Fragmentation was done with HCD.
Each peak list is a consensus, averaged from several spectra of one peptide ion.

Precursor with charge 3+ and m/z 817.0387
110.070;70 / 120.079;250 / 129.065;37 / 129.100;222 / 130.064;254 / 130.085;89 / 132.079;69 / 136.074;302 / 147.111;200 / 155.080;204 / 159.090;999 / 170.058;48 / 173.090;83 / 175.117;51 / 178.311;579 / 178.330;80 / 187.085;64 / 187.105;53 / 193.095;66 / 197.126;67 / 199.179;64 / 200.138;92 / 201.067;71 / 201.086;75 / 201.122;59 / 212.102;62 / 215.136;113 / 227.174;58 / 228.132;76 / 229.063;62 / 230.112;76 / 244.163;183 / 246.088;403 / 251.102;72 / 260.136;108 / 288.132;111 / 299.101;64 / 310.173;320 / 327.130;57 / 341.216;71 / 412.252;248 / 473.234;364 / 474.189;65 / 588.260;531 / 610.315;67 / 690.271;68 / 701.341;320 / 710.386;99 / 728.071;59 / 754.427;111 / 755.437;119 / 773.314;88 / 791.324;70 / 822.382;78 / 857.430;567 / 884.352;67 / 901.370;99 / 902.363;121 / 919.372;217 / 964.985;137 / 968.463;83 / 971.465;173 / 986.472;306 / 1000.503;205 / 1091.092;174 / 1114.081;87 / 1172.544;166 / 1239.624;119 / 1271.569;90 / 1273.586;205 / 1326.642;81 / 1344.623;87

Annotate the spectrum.
159.090 is immonium W | 857.430 is y7 | 588.260 is y4 | 246.088 is b2 | 473.234 is y3 | 701.341 is y5 | 310.173 is y2 | 986.472 is y8 | 136.074 is immonium Y | 129.100 is y1-H2O | 919.372 is b8 | 1273.586 is y10 | 155.080 is internal AT-H2O | 147.111 is y1 | 1172.544 is y9 | 288.132 is internal TW | 260.136 is internal TW-CO | 901.370 is b8-H2O | 200.138 is internal NI-CO | 130.085 is y1-NH3 | 773.314 is b7-H2O | 1344.623 is y11 | 968.463 is y8-H2O | 173.090 is internal AT | 230.112 is internal TQ | 228.132 is internal NI | 791.324 is b7 | 690.271 is b6 | 474.189 is internal TWEG | 229.063 is b2-NH3 | 212.102 is internal TQ-H2O | 327.130 is internal YY

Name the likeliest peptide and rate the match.
1) MNIDTDTQWATWEGVLN[+0.9840]YYK	almost certain, 99%

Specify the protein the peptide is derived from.
Fructose-bisphosphate aldolase class 2 (fbaA, P0AB71), residues 286 to 305.

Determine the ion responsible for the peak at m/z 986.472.
The signal at m/z 986.472 is annotated y8: the last 8 residues (EGVLNYYK), charge 1+.

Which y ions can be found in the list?
y1, y2, y3, y4, y5, y7, y8, y9, y10 and y11.